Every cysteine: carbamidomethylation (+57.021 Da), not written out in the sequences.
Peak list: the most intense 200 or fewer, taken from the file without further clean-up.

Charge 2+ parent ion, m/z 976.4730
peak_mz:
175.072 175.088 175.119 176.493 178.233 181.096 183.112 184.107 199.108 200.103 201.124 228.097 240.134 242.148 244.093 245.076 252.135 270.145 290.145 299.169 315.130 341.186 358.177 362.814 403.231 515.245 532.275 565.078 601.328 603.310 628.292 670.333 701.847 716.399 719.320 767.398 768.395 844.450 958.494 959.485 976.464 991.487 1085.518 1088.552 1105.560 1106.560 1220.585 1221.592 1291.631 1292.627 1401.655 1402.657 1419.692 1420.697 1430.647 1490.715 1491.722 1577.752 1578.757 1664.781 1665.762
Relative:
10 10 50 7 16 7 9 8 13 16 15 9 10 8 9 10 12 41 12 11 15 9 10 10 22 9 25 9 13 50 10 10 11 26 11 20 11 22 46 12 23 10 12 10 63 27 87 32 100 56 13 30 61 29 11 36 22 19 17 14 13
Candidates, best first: {"SSLSSAQADFNQLAELDR": "confident, 99%"}
Molecular formula: C81H130N24O32 | Monoisotopic mass: 1950.9283 Da | Error: +1.6 ppm | Explained intensity: 77% | Cleavages seen: 16 of 17 | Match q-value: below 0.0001 | Protein: Spectrin alpha chain, non-erythrocytic 1 (Sptan1, P16546) | Protein positions: 2138-2155
Ion assignments: 175.12 is y1+, 290.15 is y2+, 403.23 is y3+, 532.28 is y4+, 603.31 is y5+, 716.40 is y6+, 844.45 is y7+, 958.49 is y8+, 1105.56 is y9+, 1220.59 is y10+, 1291.63 is y11+, 1419.69 is y12+, 1490.72 is y13+, 1577.75 is y14+, 1664.78 is y15+, 175.07 is b2+, 1088.55 is y9-NH3+, 1401.66 is y12-H2O+, 270.15 is b3-H2O+, 515.25 is b6-H2O+, 1402.66 is b14-H2O+, 976.46 is prec++, 183.11 is int. SL-H2O, 200.10 is int. AQ, 201.12 is int. SL, 242.15 is int. QL, 315.13 is int. QAD, 1106.56 is y9+ M+1, 1221.59 is y10+ M+1, 1292.63 is y11+ M+1, 1420.70 is y12+ M+1, 1491.72 is y13+ M+1, 1578.76 is y14+ M+1

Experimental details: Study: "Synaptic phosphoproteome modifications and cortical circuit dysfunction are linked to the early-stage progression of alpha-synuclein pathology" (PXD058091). Organism: Mus musculus. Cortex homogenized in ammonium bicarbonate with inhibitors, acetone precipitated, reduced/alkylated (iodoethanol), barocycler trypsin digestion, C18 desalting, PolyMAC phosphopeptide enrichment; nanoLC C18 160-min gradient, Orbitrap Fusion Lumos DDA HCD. The sample: strain: C57; material: sensorimotor cortex homogenate; treatment: monomeric alpha-synuclein (control); time: 3 months post-injection; extract: phosphopeptide enrichment (PolyMAC). The proteins were cleaved with trypsin. Spectra were acquired by HCD fragmentation; the instrument was Orbitrap Fusion Lumos.